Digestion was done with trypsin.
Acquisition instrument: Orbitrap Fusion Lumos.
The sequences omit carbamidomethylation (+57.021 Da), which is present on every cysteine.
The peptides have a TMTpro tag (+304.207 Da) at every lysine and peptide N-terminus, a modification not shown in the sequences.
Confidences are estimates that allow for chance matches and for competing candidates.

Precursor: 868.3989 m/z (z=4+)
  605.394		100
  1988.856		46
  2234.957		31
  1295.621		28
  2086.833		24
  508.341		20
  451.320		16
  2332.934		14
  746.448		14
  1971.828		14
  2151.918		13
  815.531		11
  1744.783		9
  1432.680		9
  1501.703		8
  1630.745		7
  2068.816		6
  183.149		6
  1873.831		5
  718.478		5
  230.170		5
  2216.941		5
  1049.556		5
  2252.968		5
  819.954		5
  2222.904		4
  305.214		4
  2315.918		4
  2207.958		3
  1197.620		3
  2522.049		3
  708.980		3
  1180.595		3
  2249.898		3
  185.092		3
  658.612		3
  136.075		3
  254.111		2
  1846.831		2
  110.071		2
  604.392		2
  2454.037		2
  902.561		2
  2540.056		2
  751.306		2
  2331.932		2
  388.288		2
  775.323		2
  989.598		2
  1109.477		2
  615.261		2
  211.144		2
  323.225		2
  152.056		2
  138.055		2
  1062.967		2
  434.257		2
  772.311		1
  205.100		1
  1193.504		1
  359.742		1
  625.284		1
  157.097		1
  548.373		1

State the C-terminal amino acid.
Lysine, K.

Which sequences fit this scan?
1. GRLDSSEMDHS[Phospho]ENEDYTMSSPLPGK (99%)

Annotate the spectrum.
605.394 y3, 1988.856 b15-H3PO4, 1295.621 b9, 2086.833 b15, 508.341 y2, 451.320 y1, 2332.934 b17-H2O, 746.448 b4, 2151.918 b16-H3PO4, 815.531 y5, 1744.783 b13-H3PO4, 1432.680 b10, 1501.703 b11-H3PO4, 1630.745 b12-H3PO4, 2068.816 b15-H2O, 183.149 int PL-CO, 1873.831 b14-H3PO4, 718.478 y4, 1049.556 b7, 2252.968 b17-H3PO4, 305.214 cleaved tag, 1180.595 b8, 2249.898 b16, 185.092 int SP, 136.075 Y immonium, 110.071 H immonium, 902.561 y6, 989.598 y7, 211.144 int PL, 359.742 y4²⁺, 157.097 int SP-CO

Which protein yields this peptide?
Sister chromatid cohesion protein PDS5 homolog B (Pds5b, Q4VA53), residues 1172 to 1196.

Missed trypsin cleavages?
The peptide has 1, after R2.